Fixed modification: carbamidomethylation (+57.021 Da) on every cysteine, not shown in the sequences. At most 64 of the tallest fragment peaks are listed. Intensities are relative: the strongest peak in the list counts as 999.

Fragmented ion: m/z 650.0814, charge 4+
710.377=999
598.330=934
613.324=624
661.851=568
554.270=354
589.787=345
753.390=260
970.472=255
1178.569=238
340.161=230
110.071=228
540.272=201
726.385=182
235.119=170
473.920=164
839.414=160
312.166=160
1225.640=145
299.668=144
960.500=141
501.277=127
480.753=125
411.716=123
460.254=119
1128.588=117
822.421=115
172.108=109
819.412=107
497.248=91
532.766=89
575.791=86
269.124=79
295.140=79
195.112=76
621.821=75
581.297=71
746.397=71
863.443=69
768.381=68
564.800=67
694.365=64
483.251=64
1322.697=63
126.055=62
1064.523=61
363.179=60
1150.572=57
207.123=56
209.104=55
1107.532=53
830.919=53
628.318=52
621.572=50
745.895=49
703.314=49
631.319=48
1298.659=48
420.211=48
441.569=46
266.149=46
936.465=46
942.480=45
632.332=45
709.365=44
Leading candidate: GGPGAPHEGPLHAPPPPAPHQPPAASR (99%)
PTMs: none
Molecular formula: C116H173N37O32
Calculated mass: 2596.3047 Da
Intensity explained: 84%
Bonds covered: 15 of 26
Organism: Homo sapiens
Measured neutral mass: 2596.296 Da
Residues the ladder does not order: P3-G4, P6-E8, G9-L11, P17-A18, P23-R27
Fragment ions: 110.071 is imm H, 195.112 is internal PP, 207.123 is internal PH-CO, 209.104 is internal HA, 235.119 is internal PH, 266.149 is internal APP, 269.124 is b4, 299.668 is y6(2+), 312.166 is a5, 340.161 is b5, 363.179 is internal PHQ, 441.569 is y13(3+), 460.254 is internal PPPPA, 473.920 is y14(3+), 480.753 is y9(2+), 501.277 is y5, 554.270 is b12(2+), 564.800 is y11(2+), 581.297 is y6-NH3, 589.787 is b13(2+), 598.330 is y6, 613.324 is y12(2+), 621.572 is y25(4+), 621.821 is y25(4+) iso1, 628.318 is internal PPAPHQ, 631.319 is internal PHEGPL, 632.332 is y19(3+), 661.851 is y13(2+), 703.314 is b8, 709.365 is y7-NH3, 710.377 is y14(2+), 726.385 is y7, 745.895 is y15(2+), 746.397 is y15(2+) iso1, 753.390 is y22(3+), 819.412 is b18(2+), 863.443 is y8, 936.465 is b20(2+), 942.480 is y9-H2O, 960.500 is y9, 970.472 is b11, 1107.532 is b12, 1128.588 is y11, 1150.572 is a13, 1178.569 is b13, 1225.640 is y12, 1322.697 is y13

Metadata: Organism of origin: Homo sapiens. Fragmentation mode: HCD.